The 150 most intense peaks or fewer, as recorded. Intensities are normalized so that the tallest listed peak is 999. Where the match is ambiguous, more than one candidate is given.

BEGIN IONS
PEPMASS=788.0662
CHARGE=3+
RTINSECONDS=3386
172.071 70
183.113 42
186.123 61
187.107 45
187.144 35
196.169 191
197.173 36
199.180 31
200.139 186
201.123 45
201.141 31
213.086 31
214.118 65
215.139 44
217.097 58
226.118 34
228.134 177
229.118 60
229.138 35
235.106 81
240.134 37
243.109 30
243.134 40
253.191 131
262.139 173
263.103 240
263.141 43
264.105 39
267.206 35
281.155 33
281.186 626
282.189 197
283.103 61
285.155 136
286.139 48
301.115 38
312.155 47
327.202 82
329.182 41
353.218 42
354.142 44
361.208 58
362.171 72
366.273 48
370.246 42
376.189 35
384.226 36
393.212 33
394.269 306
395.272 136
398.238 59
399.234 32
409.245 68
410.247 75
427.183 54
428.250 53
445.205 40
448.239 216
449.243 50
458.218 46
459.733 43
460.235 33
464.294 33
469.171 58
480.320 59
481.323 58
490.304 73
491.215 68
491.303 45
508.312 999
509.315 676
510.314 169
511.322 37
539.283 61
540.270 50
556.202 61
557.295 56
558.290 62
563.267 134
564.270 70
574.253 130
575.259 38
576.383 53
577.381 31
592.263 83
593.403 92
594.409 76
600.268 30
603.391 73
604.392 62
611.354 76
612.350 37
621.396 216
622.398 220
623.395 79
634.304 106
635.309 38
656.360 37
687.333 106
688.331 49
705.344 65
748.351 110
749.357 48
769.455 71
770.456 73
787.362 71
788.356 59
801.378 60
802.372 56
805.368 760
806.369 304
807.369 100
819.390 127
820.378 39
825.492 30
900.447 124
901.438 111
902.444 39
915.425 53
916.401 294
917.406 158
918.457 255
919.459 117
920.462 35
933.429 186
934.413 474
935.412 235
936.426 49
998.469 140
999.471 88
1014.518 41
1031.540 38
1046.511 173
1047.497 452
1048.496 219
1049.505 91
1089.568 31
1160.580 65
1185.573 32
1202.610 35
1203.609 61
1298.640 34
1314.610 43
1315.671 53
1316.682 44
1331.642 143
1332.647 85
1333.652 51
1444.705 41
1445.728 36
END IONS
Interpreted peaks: {"262.139": "y2 +DK", "361.208": "y3 +V", "448.239": "y4 +S", "563.267": "y5 +D", "634.304": "y6 +A", "748.351": "y7 +N", "805.368": "y8 +G", "934.413": "y9 +Q(deam)", "1047.497": "y10 +I", "1160.580": "y11 +I", "1331.642": "y13 +GN", "263.103": "b2 +FD", "362.171": "b3 +V", "491.215": "b4 +E", "592.263": "b5 +T", "705.344": "b6 +I", "819.390": "b7 +N", "918.457": "b8 +V", "1031.540": "b9 +L", "1202.610": "b11 +GN", "916.401": "y9-H2O", "1314.610": "y13-NH3", "574.253": "b5-H2O", "687.333": "b6-H2O", "801.378": "b7-H2O", "900.447": "b8-H2O", "901.438": "b8-NH3", "1014.518": "b9-NH3", "1185.573": "b11-NH3", "235.106": "a2", "564.270": "a5", "172.071": "int GN", "186.123": "int NV-CO", "187.107": "int SV", "187.144": "int TI-CO", "200.139": "int IN-CO", "201.123": "int VE-CO", "214.118": "int NV", "215.139": "int TI", "228.134": "int IN", "229.118": "int VE", "243.109": "int GNA", "243.134": "int IQ(deam)", "285.155": "int LGN", "301.115": "int Q(deam)GN", "327.202": "int INV", "329.182": "int TIN", "384.226": "int NVLG", "398.238": "int LGNI", "428.250": "int TINV", "201.141": "int IN-CO isotope", "229.138": "int IN isotope", "263.141": "y2 isotope", "264.105": "b2 isotope", "449.243": "y4 isotope", "575.259": "b5-H2O isotope", "635.309": "y6 isotope", "688.331": "b6-H2O isotope", "749.357": "y7 isotope", "806.369": "y8 isotope", "807.369": "y8 2nd isotope", "902.444": "b8-NH3 isotope", "917.406": "y9-H2O isotope", "919.459": "b8 isotope", "920.462": "b8 2nd isotope", "935.412": "y9 isotope", "1048.496": "y10 isotope", "1049.505": "y10 2nd isotope", "1332.647": "y13 isotope", "1333.652": "y13 2nd isotope"}
Leading candidate: FDVETINVLGNIIQ(deam)GNADSVDK
Confidence in the match: probable
Monoisotopic mass: 2361.1700 Da | Precursor mass error: +2.9 ppm | Matched intensity: 51% | From protein: Larval serum protein 2 (Lsp2, Q24388) | Position in protein: 345-366 | Observed mass: 2361.177 Da

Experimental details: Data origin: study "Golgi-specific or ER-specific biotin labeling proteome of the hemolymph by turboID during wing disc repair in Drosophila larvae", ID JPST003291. The material is from Drosophila melanogaster. The sample: material: larval hemolymph; genotype: fat body Mgat2-V5-TurboID (Golgi-targeted); treatment: wing disc ablation. Digestion: trypsin. The peptide ions were fragmented by HCD; the mass spectrometer was Q Exactive.